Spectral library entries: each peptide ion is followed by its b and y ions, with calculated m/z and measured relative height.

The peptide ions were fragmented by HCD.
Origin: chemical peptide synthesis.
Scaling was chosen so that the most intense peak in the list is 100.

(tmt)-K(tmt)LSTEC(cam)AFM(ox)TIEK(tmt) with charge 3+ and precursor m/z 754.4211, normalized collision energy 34
294.218 | 5.0 = b1^2
350.760 | 5.0 = b2^2
376.276 | 42.0 = y1
394.276 | 7.0 = b3^2
444.800 | 7.0 = b4^2
505.318 | 65.0 = y2
509.321 | 32.0 = b5^2
587.428 | 7.0 = b1
589.336 | 76.0 = b6^2
618.402 | 37.0 = y3
624.855 | 100.0 = b7^2
698.389 | 68.0 = b8^2
700.512 | 4.0 = b2
719.450 | 54.0 = y4
771.907 | 21.0 = b9^2
787.544 | 3.0 = b3
822.430 | 8.0 = b10^2
866.485 | 10.0 = y5
878.973 | 2.0 = b11^2
888.592 | 4.0 = b4
943.494 | 3.0 = b12^2
1013.554 | 5.0 = y6
1017.634 | 7.0 = b5
1177.665 | 7.0 = b6
1248.702 | 8.0 = b7
1395.771 | 3.0 = b8

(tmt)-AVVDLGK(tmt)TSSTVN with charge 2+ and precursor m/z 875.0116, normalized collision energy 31
133.061 | 2.0 = y1
232.129 | 3.0 = y2
301.207 | 33.0 = b1
400.276 | 40.0 = b2
499.344 | 25.0 = b3
571.371 | 21.0 = b7^2
614.371 | 76.0 = b4
621.895 | 17.0 = b8^2
665.411 | 16.0 = b9^2
708.927 | 29.0 = b10^2
727.455 | 17.0 = b5
759.451 | 81.0 = b11^2
784.477 | 5.0 = b6
808.985 | 100.0 = b12^2
965.547 | 3.0 = y7
1022.568 | 13.0 = y8
1135.652 | 22.0 = y9
1141.734 | 3.0 = b7
1250.679 | 8.0 = y10
1349.747 | 7.0 = y11
1448.816 | 3.0 = y12

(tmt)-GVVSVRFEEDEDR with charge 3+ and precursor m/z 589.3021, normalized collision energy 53
175.119 | 100.0 = y1
287.192 | 47.0 = b1
290.146 | 31.0 = y2
386.260 | 68.0 = b2
414.269 | 3.0 = b6^2
419.188 | 19.0 = y3
485.328 | 28.0 = b3
534.215 | 3.0 = y4
552.324 | 1.0 = b8^2
572.361 | 20.0 = b4
663.258 | 2.0 = y5
671.429 | 2.0 = b5
792.301 | 1.0 = y6
939.369 | 2.0 = y7

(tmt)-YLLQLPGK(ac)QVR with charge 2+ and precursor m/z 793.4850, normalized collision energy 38
175.119 | 53.0 = y1
274.187 | 7.0 = y2
363.716 | 2.0 = y6^2
393.234 | 100.0 = b1
402.246 | 8.0 = y3
506.318 | 69.0 = b2
572.352 | 2.0 = y4
619.402 | 37.0 = b3
629.373 | 4.0 = y5
706.429 | 2.0 = b10^2
726.426 | 45.0 = y6
747.460 | 46.0 = b4
839.510 | 10.0 = y7
860.544 | 21.0 = b5
967.568 | 11.0 = y8
1080.652 | 6.0 = y9
1193.736 | 6.0 = y10

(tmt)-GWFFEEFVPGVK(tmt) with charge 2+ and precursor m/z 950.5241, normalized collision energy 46
287.192 | 100.0 = b1
376.276 | 49.0 = y1
473.271 | 83.0 = b2
475.344 | 11.0 = y2
532.366 | 16.0 = y3
620.339 | 75.0 = b3
629.418 | 76.0 = y4
728.487 | 4.0 = y5
767.408 | 38.0 = b4
896.450 | 61.0 = b5
1025.493 | 49.0 = b6
1172.561 | 7.0 = b7

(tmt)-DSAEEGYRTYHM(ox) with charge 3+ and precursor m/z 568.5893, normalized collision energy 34
166.053 | 39.0 = y1
303.112 | 10.0 = y2
345.197 | 14.0 = b1
432.229 | 7.0 = b2
472.208 | 4.0 = y7^2
503.266 | 19.0 = b3
569.272 | 41.0 = b8^2
619.796 | 29.0 = b9^2
632.309 | 29.0 = b4
701.328 | 100.0 = b10^2
761.352 | 14.0 = b5
769.857 | 42.0 = b11^2
818.373 | 5.0 = b6
943.409 | 2.0 = y7
981.436 | 3.0 = b7

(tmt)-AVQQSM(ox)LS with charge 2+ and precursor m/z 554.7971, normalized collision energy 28
219.134 | 39.1 = y2
366.169 | 12.5 = y3
400.276 | 17.2 = b2
453.201 | 4.7 = y4
528.334 | 39.1 = b3
656.393 | 70.3 = b4
743.425 | 45.3 = b5
890.460 | 100.0 = b6

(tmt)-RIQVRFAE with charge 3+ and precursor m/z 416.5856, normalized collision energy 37
148.060 | 100.0 = y1
193.639 | 25.7 = b1^2
219.098 | 25.7 = y2
250.181 | 2.9 = b2^2
314.211 | 28.6 = b3^2
363.745 | 31.4 = b4^2
386.271 | 8.6 = b1
441.795 | 14.3 = b5^2
499.355 | 17.1 = b2
522.267 | 28.6 = y4
621.336 | 37.1 = y5
627.414 | 2.9 = b3
726.482 | 11.4 = b4
749.394 | 22.9 = y6
862.478 | 17.1 = y7

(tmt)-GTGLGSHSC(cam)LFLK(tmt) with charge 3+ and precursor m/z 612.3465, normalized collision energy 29
376.276 | 89.0 = y1
420.232 | 56.0 = b7^2
463.748 | 64.0 = b8^2
489.360 | 69.0 = y2
543.764 | 92.0 = b9^2
558.345 | 6.0 = b4
567.321 | 20.0 = y7^2
600.306 | 100.0 = b10^2
615.366 | 14.0 = b5
636.428 | 99.0 = y3
673.840 | 51.0 = b11^2
702.398 | 39.0 = b6
730.382 | 17.0 = b12^2
749.512 | 40.0 = y4
909.543 | 27.0 = y5
996.575 | 25.0 = y6

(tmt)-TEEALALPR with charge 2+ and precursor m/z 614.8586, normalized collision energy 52
175.119 | 40.0 = y1
272.172 | 30.0 = y2
331.218 | 17.0 = b1
385.256 | 3.0 = y3
456.293 | 5.0 = y4
460.260 | 33.0 = b2
569.377 | 3.0 = y5
589.303 | 100.0 = b3
640.414 | 6.0 = y6
660.340 | 88.0 = b4
769.457 | 2.0 = y7
773.424 | 20.0 = b5
844.461 | 3.0 = b6

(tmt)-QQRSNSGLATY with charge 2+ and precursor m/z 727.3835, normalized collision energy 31
182.081 | 19.0 = y1
283.129 | 35.0 = y2
354.166 | 3.0 = y3
358.229 | 10.0 = b1
422.235 | 6.0 = b5^2
465.751 | 5.0 = b6^2
486.287 | 3.0 = b2
494.262 | 21.0 = b7^2
550.804 | 66.0 = b8^2
586.323 | 100.0 = b9^2
636.847 | 82.0 = b10^2
642.388 | 4.0 = b3
729.421 | 2.0 = b4
843.463 | 3.0 = b5
930.495 | 3.0 = b6
968.480 | 3.0 = y9
987.517 | 9.0 = b7
1096.538 | 8.0 = y10
1100.601 | 15.0 = b8
1171.638 | 18.0 = b9
1272.686 | 2.0 = b10

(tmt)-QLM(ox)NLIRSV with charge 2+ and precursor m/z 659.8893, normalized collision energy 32
205.118 | 24.5 = y2
358.229 | 79.2 = b1
361.219 | 22.6 = y3
471.313 | 35.8 = b2
474.303 | 11.3 = y4
557.834 | 100.0 = b7^2
601.350 | 20.8 = b8^2
618.348 | 13.2 = b3
701.430 | 13.2 = y6
732.391 | 24.5 = b4
845.475 | 24.5 = b5
848.466 | 5.7 = y7
958.559 | 13.2 = b6
961.550 | 13.2 = y8

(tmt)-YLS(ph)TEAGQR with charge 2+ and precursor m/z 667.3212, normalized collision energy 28
175.119 | 77.0 = y1
360.199 | 19.0 = y3
393.234 | 52.0 = b1
431.236 | 100.0 = y4
506.318 | 22.0 = b2
560.279 | 19.0 = y5
661.326 | 61.0 = y6
903.406 | 12.0 = b5
974.443 | 12.0 = b6
1159.523 | 11.0 = b8

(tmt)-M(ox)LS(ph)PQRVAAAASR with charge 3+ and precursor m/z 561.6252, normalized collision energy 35
175.119 | 15.0 = y1
262.151 | 1.0 = y2
333.188 | 2.0 = y3
377.206 | 2.0 = b1
401.238 | 6.0 = y8^2
404.225 | 4.0 = y4
465.267 | 2.0 = y9^2
475.262 | 8.0 = y5
490.290 | 3.0 = b2
513.794 | 100.0 = y10^2
519.754 | 2.0 = b6^2
546.299 | 14.0 = y6
645.368 | 12.0 = y7
675.844 | 2.0 = b10^2